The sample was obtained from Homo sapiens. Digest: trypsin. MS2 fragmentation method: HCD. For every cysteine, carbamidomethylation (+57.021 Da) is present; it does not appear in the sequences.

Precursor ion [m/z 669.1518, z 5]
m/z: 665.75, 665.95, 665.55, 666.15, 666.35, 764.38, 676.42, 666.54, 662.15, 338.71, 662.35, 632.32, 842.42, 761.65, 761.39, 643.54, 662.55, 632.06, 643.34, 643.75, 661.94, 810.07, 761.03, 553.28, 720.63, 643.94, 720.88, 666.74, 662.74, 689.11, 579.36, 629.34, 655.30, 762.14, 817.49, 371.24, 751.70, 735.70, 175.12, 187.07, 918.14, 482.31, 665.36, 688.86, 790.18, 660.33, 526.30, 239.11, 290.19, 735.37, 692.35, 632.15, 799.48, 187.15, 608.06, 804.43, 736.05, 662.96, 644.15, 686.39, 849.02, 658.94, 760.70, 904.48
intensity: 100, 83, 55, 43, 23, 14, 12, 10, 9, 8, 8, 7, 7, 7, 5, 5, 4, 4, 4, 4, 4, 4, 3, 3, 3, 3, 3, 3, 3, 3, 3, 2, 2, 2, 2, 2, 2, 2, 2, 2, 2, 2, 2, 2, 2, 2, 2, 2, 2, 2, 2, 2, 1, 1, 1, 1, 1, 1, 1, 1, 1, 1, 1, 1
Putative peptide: EGLYKLLPHSEYSRPNRVPFNSQGSNPVR
P(correct): 90%
Chemical formula: C148H229N45O44
Species: Homo sapiens
Observed mass: 3340.723 Da
Order taken from the database: L3-L7, Y12-P19, F20-Q23, G24-N26, P27-V28
Annotated peaks: 665.75: prec-NH3(5+); 665.95: prec-NH3(5+) isotope; 665.55: prec-H2O(5+); 666.15: prec-NH3(5+) 2nd isotope; 666.35: prec-NH3(5+) 3rd isotope; 764.38: y(20)(3+); 842.42: y(22)(3+); 643.54: y(28)(5+) isotope; 643.34: y(28)(5+); 643.75: y(28)(5+) 2nd isotope; 810.07: y(21)(3+); 553.28: y(10)(2+); 643.94: y(28)(5+) 3rd isotope; 720.88: y(13)-NH3(2+); 629.34: y(6); 817.49: b(7); 371.24: y(3); 175.12: y(1); 187.07: b(2); 526.30: b(9)(2+); 735.37: y(19)(3+); 692.35: y(18)(3+); 799.48: b(7)-H2O; 686.39: b(6)-H2O; 904.48: y(16)-NH3(2+)